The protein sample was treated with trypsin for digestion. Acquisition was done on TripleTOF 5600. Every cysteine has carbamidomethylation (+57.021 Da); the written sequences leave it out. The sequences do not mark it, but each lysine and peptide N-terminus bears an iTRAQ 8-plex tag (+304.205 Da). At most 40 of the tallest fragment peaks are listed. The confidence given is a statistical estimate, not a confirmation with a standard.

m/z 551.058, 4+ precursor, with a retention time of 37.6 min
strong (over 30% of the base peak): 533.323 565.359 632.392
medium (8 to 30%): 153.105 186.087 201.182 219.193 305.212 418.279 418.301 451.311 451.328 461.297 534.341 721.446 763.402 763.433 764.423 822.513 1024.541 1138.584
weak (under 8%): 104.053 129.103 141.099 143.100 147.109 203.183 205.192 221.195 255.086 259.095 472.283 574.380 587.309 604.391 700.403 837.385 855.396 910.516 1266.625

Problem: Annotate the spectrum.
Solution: 451.311 (y1), 565.359 (y2), 721.446 (y4), 822.513 (y5), 418.301 (b1), 533.323 (b2), 632.392 (b3), 763.433 (b4), 910.516 (b5), 1024.541 (b6), 1138.584 (b7), 1266.625 (b9), 604.391 (a3), 186.087 (internal NA), 104.053 (imm. M), 305.212 (tag ion)

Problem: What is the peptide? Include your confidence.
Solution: LDVMFNNAGITGVNK
Confidence: 99%

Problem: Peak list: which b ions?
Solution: b1, b2, b3, b4, b5, b6, b7 and b9.

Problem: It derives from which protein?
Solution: Secoisolariciresinol dehydrogenase (Ahy_A08g040601, A0A445BZQ3), residues 91 to 105 (shared; other genes: 1).

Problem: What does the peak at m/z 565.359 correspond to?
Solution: m/z 565.359 is due to y2, that is, the last 2 residues (NK), charge 1+.